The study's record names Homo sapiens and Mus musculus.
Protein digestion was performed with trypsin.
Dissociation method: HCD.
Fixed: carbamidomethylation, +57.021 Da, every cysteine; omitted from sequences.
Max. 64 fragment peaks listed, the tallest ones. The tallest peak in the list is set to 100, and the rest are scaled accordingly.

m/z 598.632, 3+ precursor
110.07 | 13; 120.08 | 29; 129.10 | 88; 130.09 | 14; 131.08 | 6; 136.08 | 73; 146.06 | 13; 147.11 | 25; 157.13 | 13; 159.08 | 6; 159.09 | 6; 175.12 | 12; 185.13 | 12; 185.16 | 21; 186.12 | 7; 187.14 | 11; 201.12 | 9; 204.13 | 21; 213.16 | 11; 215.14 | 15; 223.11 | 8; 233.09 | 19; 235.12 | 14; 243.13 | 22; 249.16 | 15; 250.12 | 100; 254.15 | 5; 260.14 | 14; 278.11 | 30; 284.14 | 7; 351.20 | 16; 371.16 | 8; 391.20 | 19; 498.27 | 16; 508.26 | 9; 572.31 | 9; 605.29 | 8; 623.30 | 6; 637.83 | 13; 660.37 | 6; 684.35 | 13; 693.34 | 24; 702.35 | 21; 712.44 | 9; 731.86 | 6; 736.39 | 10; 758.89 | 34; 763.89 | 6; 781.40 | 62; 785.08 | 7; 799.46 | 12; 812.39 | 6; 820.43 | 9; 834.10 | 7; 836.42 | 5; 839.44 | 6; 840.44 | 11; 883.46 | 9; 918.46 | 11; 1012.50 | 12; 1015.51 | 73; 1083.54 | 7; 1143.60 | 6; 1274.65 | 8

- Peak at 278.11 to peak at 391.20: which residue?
  gap=113.09; residue=leucine or isoleucine (L/I); residue mass=113.08

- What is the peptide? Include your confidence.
  * NYIEMKPHPWFFGK [0.99]

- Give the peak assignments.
  110.07 imm(H)
120.08 imm(F)
129.10 y1-H2O
130.09 y1-NH3
136.08 imm(Y)
147.11 y1
159.09 imm(W)
186.12 y2-H2O
204.13 y2
215.14 internal IE-CO
235.12 internal PH
243.13 internal IE
250.12 a2
260.14 internal MK
278.11 b2
284.14 internal PW
351.20 y3
391.20 b3
498.27 y4
508.26 y8++
572.31 y9++
637.83 y10++
684.35 y5
693.34 y11-H2O++
702.35 y11++
758.89 y12++
781.40 y6
812.39 internal PHPWFF
918.46 y7
1015.51 y8
1143.60 y9
1274.65 y10

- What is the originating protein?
  Growth factor receptor-bound protein 2 (GRB2, P62993, Homo sapiens), residues 51 to 64 (not unique: other genes encoding it, 1).